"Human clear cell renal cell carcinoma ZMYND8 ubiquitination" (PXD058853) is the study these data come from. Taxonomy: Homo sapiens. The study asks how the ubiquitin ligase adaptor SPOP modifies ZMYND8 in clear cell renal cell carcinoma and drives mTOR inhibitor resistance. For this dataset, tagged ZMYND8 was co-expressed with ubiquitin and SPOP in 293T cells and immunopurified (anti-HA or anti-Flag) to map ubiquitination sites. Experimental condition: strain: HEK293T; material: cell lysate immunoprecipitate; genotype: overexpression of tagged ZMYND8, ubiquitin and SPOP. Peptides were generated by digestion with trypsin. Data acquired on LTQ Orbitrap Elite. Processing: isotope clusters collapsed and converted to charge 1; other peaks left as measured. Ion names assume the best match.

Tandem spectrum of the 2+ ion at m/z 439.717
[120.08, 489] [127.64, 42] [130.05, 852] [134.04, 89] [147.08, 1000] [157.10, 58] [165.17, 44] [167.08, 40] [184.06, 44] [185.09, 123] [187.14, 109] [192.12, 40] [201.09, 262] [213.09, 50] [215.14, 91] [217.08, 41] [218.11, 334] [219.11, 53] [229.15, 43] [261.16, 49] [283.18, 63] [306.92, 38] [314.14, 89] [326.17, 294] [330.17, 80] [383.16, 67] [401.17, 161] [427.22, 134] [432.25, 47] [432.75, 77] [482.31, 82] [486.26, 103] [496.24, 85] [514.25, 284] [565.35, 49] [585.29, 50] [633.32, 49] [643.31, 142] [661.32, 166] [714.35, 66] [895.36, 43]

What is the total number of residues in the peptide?
8 residues in total.

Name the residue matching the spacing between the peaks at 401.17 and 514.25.
The spacing of 113.08 matches leucine or isoleucine (L/I), whose residue mass is 113.08.

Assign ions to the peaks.
147.08 y1; 218.11 y2; 185.09 b2; 401.17 b4; 514.25 b5; 661.32 b6; 130.05 y1-NH3; 201.09 y2-NH3; 167.08 b2-H2O; 383.16 b4-H2O; 496.24 b5-H2O; 643.31 b6-H2O; 714.35 b7-H2O; 157.10 a2; 486.26 a5; 633.32 a6; 217.08 int. SE; 219.11 int. FA; 261.16 int. LF; 314.14 int. PSE; 330.17 int. SEL; 427.22 int. PSEL; 120.08 F immonium

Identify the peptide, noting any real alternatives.
SPSELFAQ - secure

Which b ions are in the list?
b2, b4, b5 and b6.

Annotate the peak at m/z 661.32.
m/z 661.32 is identified as b6, representing the first 6 residues (SPSELF), charge 1+.

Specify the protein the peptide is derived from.
Thyroid hormone receptor-associated protein 3 (THRAP3, Q9Y2W1), residues 622 to 629.